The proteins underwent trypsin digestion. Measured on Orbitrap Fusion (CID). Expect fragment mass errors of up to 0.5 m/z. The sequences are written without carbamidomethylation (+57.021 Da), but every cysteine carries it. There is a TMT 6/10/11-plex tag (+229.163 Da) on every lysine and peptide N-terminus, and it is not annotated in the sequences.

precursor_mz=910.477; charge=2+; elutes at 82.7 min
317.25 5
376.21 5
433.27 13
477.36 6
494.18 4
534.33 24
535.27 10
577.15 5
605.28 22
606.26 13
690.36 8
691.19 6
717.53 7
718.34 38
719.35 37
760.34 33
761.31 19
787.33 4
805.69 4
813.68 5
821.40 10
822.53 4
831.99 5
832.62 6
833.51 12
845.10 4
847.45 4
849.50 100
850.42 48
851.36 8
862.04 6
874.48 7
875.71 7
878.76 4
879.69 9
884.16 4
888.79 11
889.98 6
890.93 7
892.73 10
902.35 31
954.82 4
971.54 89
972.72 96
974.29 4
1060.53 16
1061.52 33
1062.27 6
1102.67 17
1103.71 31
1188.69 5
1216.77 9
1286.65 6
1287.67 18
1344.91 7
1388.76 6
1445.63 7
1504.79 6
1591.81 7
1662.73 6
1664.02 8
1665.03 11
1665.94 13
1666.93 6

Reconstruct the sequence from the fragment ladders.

Precursor record: m/z 910.477 | charge 2+ | neutral mass 1818.939 Da.

y series read C-terminus first; origin at water plus a proton (19.018):
y1 376.21: +357.19 = K(+229.16)
y2 433.27: +57.06 = G
y3 534.33: +101.06 = T
y5 760.34: +226.01 = a gap, perhaps E + P, or L/I + L/I
y6 874.48: +114.14 = N
y7 971.54: +97.06 = P
y8 1102.67: +131.13 = M
From the last y ion up to MH+: 717.28 = a gap, perhaps K(+229.16) + M, after taking off the terminal +229.16

From the N-terminus, the b series, with one proton (1.007) as its origin:
b1 317.25: +316.24 = S with the terminal +229.16
b3 605.28: +288.03 = a gap, perhaps C(+57.02) + Q
b4 718.34: +113.06 = L/I
b5 849.50: +131.16 = M
b7 1060.53: +211.03 = a gap, perhaps N + P
b9 1286.65: +226.12 = a gap, perhaps E + P, or L/I + L/I
Subtracting water and the last b ion from MH+: 515.29 = a stretch that the mass alone does not identify

Combined: S<gap 288.03>LMPN<gap 226.12>TGK. These steps give only the mass of each gap. L stands for leucine or isoleucine, which have the same mass.

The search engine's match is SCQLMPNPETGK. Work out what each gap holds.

The gap of 288.03 is C(cam)Q, calculated 288.089.
The gap of 226.12 is PE, calculated 226.095.
The whole peptide comes to 1818.937 Da, against 1818.939 measured.

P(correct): 99%
Annotation:
| m/z | ion |
|---|---|
| 376.21 | y1 |
| 433.27 | y2 |
| 534.33 | y3 |
| 760.34 | y5 |
| 874.48 | y6 |
| 971.54 | y7 |
| 1102.67 | y8 |
| 317.25 | b1 |
| 605.28 | b3 |
| 718.34 | b4 |
| 849.50 | b5 |
| 1060.53 | b7 |
| 1286.65 | b9 |
| 577.15 | a3 |
| 690.36 | a4 |
| 821.40 | a5 |
| 902.35 | precursor-NH3++ |
| 535.27 | y3 iso1 |
| 761.31 | y5 iso1 |
| 850.42 | b5 iso1 |